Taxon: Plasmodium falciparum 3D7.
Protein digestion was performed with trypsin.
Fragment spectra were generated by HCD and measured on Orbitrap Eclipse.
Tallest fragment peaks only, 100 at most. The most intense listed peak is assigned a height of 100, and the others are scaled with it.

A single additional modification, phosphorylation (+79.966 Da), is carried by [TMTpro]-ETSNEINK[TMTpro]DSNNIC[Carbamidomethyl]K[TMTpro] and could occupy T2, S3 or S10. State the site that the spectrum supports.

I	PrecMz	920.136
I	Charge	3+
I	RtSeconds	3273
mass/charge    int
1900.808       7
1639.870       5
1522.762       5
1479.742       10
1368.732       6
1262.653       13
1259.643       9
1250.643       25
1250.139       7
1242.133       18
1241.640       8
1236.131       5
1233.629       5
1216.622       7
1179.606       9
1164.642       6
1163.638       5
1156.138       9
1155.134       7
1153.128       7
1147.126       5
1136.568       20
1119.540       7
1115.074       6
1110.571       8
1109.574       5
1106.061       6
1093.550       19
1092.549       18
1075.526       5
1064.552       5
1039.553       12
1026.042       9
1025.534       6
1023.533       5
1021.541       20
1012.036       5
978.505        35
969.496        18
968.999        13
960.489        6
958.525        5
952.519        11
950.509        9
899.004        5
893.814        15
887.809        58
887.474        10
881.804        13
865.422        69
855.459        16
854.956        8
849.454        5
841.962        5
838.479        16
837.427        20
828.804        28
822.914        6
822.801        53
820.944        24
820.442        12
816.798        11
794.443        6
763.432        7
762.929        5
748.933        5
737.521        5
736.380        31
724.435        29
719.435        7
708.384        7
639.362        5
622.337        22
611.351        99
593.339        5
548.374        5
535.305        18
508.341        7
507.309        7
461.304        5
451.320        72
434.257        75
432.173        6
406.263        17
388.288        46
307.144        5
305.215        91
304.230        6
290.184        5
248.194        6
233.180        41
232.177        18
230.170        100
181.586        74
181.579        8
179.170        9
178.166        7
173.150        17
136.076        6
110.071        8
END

The position is S10, as in [TMTpro]-ETSNEINK[TMTpro]DS[Phospho]NNIC[Carbamidomethyl]K[TMTpro]. Take b4 at 736.380, b5 at 865.422 and b6 at 978.505: this evidence fits S10 and not S3. b4 at 736.380, b5 at 865.422 and b6 at 978.505 can be explained by S10 but not by T2.

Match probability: 0.99
Annotation: 305.22 [tag ion], 406.26 [a1], 432.17 [int TSNE], 434.26 [b1], 451.32 [y1], 507.31 [a2], 535.31 [b2], 593.34 [y2-H2O], 611.35 [y2], 622.34 [b3], 708.38 [a4], 724.44 [y3], 736.38 [b4], 762.93 [b8++], 763.43 [b8++ 13C], 820.44 [b9++], 820.94 [b9++ 13C], 837.43 [a5], 838.48 [y4], 841.96 [y9-H3PO4++], 854.96 [b10-H3PO4++], 855.46 [b10-H3PO4++ 13C], 865.42 [b5], 887.47 [p-H3PO4+++], 950.51 [a6], 952.52 [y5], 960.49 [b6-H2O], 969.00 [b12-H3PO4++], 969.50 [b12-H3PO4++ 13C], 978.51 [b6], 1021.54 [y6-H3PO4], 1025.53 [b13-H3PO4++], 1026.04 [b13-H3PO4++ 13C], 1064.55 [a7], 1075.53 [b7-NH3], 1092.55 [b7], 1093.55 [b7 13C], 1136.57 [y7-H3PO4], 1639.87 [b9]